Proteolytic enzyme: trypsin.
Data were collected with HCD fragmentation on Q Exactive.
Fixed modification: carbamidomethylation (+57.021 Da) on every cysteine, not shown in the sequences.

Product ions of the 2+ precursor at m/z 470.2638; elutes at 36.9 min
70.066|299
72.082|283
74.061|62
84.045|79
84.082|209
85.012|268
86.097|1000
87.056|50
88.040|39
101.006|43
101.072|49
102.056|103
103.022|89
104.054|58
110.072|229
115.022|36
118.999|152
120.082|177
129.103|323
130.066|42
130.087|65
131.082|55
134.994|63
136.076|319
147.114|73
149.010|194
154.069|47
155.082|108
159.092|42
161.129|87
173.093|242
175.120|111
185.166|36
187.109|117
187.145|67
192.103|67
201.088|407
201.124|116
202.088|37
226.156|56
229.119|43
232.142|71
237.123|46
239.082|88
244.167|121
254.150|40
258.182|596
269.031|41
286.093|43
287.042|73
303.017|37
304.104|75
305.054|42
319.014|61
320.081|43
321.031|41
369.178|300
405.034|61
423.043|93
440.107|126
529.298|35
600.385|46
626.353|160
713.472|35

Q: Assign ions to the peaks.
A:
y1 +K: 147.114
y2 +P: 244.167
y5 +GID: 529.298
y6 +P: 626.353
b2 +AE: 201.088
y1-H2O: 129.103
y1-NH3: 130.087
y2-H2O: 226.156
a2: 173.093
Imm-P: 70.066
Imm-E-H2O: 84.045
Imm-K-NH3: 84.082
Imm-L/I: 86.097
Imm-D: 88.040
Imm-E: 102.056

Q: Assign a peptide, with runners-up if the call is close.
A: AEIPGIDPK, 99%